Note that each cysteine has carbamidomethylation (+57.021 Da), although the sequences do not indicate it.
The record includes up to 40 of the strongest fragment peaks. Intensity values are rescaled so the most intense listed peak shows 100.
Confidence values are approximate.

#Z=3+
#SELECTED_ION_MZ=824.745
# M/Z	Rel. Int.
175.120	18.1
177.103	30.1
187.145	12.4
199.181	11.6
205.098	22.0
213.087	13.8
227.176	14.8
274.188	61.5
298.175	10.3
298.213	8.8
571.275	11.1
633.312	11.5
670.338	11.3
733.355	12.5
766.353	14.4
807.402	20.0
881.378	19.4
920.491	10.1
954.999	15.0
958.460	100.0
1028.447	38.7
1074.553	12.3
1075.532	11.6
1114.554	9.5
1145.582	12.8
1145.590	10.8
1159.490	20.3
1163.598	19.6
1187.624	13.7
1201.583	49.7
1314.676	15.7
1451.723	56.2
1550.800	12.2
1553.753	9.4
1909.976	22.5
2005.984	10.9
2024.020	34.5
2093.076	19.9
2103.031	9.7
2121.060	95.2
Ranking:
* GFFPDSGTLVHLSK(+27.99)PQTNEDVR [0.45]
* GFFPDSGTLVHLS(+27.99)KPQTNEDVR [0.45]
The peaks do not settle the modification site.
From protein: Uncharacterized protein (SMACR_01282, A0A8S8ZXI4) | Organism: Sordaria macrospora | Precursor neutral mass: 2471.213 Da
Explained peaks, taking the likeliest candidate:
y1	175.120
a2	177.103
b2	205.098
internal-PD	213.087
y2	274.188
internal-PDSGTL	571.275
y6	733.355
y17++	954.999
y8	958.460
y9	1114.554
y10	1201.583
y11	1314.676
y12	1451.723
y13	1550.800
y18-H2O	2005.984
y18	2024.020
y19-H2O	2103.031
y19	2121.060

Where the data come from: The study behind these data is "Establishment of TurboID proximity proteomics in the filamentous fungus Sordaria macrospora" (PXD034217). Source species: Sordaria macrospora. Sample conditions: material: mycelium; medium: Sordaria Westergaard's medium with 50 nM biotin and 40 mg/L arginine; time: 4 days growth; treatment: biotin boost 10 µM, 30 min; extract: biotin affinity purification (Strep-Tactin). The proteins had been digested by trypsin. Acquisition was done on Q Exactive HF. Fragment m/z values are singly charged equivalents where a charge could be assigned, and as recorded otherwise.